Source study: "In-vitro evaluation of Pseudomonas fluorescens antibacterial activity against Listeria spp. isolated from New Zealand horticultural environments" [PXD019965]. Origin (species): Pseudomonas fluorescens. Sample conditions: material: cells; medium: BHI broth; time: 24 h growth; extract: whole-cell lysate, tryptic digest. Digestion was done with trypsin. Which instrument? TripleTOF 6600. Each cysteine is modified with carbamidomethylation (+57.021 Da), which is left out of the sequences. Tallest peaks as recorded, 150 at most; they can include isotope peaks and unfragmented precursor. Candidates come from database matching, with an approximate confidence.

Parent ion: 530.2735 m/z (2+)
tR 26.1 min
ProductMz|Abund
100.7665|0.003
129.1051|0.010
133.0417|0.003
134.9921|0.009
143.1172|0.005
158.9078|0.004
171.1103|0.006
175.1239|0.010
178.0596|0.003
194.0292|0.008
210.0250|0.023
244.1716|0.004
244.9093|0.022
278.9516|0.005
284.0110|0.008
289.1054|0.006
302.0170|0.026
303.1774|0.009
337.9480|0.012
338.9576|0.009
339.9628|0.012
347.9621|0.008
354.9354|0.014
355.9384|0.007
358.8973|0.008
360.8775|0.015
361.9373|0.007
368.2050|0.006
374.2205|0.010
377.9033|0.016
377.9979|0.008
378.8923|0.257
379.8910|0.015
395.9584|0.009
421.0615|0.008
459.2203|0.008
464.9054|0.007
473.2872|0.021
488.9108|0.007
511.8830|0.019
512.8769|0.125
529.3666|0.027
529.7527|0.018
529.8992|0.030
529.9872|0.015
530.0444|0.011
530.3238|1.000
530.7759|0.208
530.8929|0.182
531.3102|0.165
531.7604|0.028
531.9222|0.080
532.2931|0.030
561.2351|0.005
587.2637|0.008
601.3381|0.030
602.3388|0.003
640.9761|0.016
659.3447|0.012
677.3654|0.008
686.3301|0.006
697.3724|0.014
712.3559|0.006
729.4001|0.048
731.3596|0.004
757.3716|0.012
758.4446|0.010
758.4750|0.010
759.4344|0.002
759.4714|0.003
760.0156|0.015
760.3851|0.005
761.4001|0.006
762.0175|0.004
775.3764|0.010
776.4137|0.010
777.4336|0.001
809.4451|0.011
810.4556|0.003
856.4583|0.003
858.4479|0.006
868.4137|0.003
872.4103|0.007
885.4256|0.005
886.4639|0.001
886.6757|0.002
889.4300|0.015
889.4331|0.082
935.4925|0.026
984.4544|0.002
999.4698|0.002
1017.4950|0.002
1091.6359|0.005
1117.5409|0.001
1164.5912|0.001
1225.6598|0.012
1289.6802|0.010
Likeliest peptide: AVCQQVAQR
Estimated probability: 0.90
Modifications: only the fixed ones
Share of listed intensity explained: 6%
Order taken from the database: A1-V2
Peak identities: immonium C(cam) at 133.0417; a2 at 143.1172; b2 at 171.1103; y2 at 303.1774; y3 at 374.2205; y4 at 473.2872; b5 at 587.2637; y5 at 601.3381; y5 iso1 at 602.3388; b6 at 686.3301; y6 at 729.4001; b7 at 757.3716; b8-NH3 at 868.4137; y7-NH3 at 872.4103; b8 at 885.4256; y7 at 889.4300